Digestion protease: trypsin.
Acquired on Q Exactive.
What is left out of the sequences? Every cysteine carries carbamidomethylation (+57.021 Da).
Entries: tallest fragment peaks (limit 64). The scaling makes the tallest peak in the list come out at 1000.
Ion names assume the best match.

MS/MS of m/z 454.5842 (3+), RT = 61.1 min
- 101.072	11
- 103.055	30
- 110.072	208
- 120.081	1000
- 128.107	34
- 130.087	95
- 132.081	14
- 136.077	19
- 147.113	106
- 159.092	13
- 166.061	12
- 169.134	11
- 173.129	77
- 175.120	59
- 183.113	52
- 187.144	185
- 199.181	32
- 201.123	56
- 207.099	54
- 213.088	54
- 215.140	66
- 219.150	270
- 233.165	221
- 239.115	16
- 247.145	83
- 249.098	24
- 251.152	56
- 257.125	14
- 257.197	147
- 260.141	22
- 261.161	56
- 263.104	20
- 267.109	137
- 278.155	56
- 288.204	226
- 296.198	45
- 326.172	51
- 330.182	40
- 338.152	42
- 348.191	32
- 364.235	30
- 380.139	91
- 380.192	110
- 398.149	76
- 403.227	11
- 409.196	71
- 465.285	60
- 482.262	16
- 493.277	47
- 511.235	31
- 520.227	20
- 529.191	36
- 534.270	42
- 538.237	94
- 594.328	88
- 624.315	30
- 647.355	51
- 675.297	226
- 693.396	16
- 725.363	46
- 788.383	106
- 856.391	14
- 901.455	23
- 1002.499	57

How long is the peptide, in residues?
The peptide is 11 residues long.

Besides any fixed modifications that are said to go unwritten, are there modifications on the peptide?
None to report.

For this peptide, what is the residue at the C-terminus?
K, lysine.

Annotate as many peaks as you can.
| m/z | ion |
|---|---|
| 110.072 | immonium H |
| 120.081 | immonium F |
| 130.087 | y1-NH3 |
| 147.113 | y1 |
| 173.129 | int VT-CO |
| 183.113 | int VT-H2O |
| 187.144 | int TL-CO |
| 201.123 | int VT |
| 215.140 | int TL |
| 219.150 | int FV-CO |
| 233.165 | a2 |
| 239.115 | int HE-CO |
| 247.145 | int FV |
| 249.098 | int HE-H2O |
| 251.152 | int IH |
| 261.161 | b2 |
| 267.109 | int HE |
| 278.155 | y2 |
| 330.182 | int FVT-H2O |
| 338.152 | y5(2+) |
| 348.191 | int FVT |
| 364.235 | int LIH |
| 380.139 | int HEM-H2O |
| 380.192 | int IHE |
| 398.149 | int HEM |
| 409.196 | y3 |
| 465.285 | int TLIH |
| 493.277 | int LIHE |
| 511.235 | int IHEM |
| 520.227 | y4-H2O |
| 529.191 | int HEMM |
| 538.237 | y4 |
| 675.297 | y5 |
| 788.383 | y6 |

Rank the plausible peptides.
1. IFVTLIHEMMK - high, 99%

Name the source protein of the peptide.
Acetyl-CoA C-acetyltransferase (atoB, A0A0B7GYD1, Treponema phagedenis), residues 368 to 378.

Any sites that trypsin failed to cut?
None.

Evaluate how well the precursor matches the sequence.
From the calculated m/z, 454.5822, an error of +4.5 ppm follows.